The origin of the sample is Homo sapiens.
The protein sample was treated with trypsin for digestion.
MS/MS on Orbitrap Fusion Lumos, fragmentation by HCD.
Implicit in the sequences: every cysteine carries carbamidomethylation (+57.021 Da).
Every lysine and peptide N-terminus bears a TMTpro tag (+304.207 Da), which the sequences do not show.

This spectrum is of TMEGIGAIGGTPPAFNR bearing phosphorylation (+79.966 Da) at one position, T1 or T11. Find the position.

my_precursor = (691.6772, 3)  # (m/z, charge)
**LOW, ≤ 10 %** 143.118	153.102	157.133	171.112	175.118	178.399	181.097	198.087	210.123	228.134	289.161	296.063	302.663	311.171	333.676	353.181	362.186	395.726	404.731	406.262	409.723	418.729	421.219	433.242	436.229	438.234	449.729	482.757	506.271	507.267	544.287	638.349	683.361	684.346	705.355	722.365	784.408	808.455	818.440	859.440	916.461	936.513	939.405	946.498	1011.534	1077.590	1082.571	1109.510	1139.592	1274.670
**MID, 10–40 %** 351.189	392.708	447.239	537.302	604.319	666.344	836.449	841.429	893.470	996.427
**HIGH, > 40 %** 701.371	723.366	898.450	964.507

b4 at 723.366, b6 at 893.470 and b7 at 964.507 will fit T11 but will not fit T1. The peptide is TMEGIGAIGGT(ph)PPAFNR; the site is T11.

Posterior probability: 99%
Explained peaks:
int GI-CO: 143.118
int GI: 171.112
y1: 175.118
int GIG: 228.134
y2: 289.161
int GGT(ph): 296.063
y5^2: 302.663
y6^2: 351.189
y7-H3PO4^2: 392.708
b1: 406.262
y8-H3PO4^2: 421.219
y3: 436.229
y9-H3PO4^2: 449.729
y10-H3PO4^2: 506.271
y4: 507.267
b2: 537.302
y5: 604.319
a3: 638.349
b3: 666.344
y6-NH3: 684.346
y6: 701.371
b4-H2O: 705.355
b4: 723.366
y7-H3PO4: 784.408
a5: 808.455
b5-H2O: 818.440
b5: 836.449
y8-H3PO4: 841.429
b6: 893.470
y9-H3PO4: 898.450
a7: 936.513
y8: 939.405
b7-H2O: 946.498
b7: 964.507
y9: 996.427
y10-H3PO4: 1011.534
b8: 1077.590
y11-H3PO4: 1082.571
y10: 1109.510
y12-H3PO4: 1139.592
b11-H3PO4: 1274.670